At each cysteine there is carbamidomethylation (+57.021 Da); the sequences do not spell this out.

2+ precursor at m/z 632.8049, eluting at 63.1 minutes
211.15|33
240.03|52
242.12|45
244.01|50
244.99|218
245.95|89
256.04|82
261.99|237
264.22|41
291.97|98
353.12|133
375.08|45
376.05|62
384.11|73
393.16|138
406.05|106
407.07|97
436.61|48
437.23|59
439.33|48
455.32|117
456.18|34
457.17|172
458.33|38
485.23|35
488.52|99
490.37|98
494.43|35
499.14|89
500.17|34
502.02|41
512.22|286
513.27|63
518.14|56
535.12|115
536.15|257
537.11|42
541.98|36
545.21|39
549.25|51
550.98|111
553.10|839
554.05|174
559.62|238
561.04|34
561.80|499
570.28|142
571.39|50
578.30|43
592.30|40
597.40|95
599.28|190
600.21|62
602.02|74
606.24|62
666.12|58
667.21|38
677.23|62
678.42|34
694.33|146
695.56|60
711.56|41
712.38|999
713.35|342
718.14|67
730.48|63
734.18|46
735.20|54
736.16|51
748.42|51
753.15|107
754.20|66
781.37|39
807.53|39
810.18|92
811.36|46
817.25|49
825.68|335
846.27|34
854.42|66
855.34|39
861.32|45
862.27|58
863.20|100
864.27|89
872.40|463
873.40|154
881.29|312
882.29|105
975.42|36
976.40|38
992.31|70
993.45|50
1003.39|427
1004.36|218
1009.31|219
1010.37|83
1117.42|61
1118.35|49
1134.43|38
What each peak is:
- y2-H2O, 244.01
- y2-NH3, 244.99
- b3, 256.04
- y2, 261.99
- y3-H2O, 375.08
- y3-NH3, 376.05
- b4, 384.11
- y3, 393.16
- b5-H2O, 437.23
- b5, 455.32
- b5 isotope, 456.18
- b6, 512.22
- b6 isotope, 513.27
- y4-H2O, 535.12
- y4-NH3, 536.15
- y4-NH3 isotope, 537.11
- y4, 553.10
- y4 isotope, 554.05
- y10++, 561.80
- y11++, 597.40
- b7, 599.28
- b7 isotope, 600.21
- y5, 666.12
- b8-H2O, 694.33
- b8, 712.38
- b8 isotope, 713.35
- y6-H2O, 735.20
- y6, 753.15
- y6 isotope, 754.20
- y7, 810.18
- y7 isotope, 811.36
- b9-H2O, 854.42
- b9, 872.40
- b9 isotope, 873.40
- y8, 881.29
- y8 isotope, 882.29
- a10, 975.42
- y9-NH3, 992.31
- y9-NH3 isotope, 993.45
- b10, 1003.39
- b10 isotope, 1004.36
- y9, 1009.31
- y9 isotope, 1010.37
- b11, 1117.42
- b11 isotope, 1118.35
First choice: AAIKAGSICMNE - confident
Formula: C51H89N15O18S2 | Monoisotopic mass: 1263.5951 Da | Precursor mass error: +0.1 ppm | Matched intensity: 68% | Bonds covered: 11 of 11 | Species: Schizosaccharomyces pombe | Neutral mass: 1263.595 Da

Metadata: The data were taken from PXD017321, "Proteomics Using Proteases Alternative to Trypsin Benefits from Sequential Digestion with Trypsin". Organism of origin: Schizosaccharomyces pombe OY26. Recorded for this sample: strain: oy26; material: whole cell lysate; extract: in-gel digest with GluC. The proteins underwent Glu-C digestion. Spectra were acquired by CID fragmentation; the instrument was LTQ Orbitrap Elite. Low-resolution MS/MS; allow 0.5 m/z on fragment masses.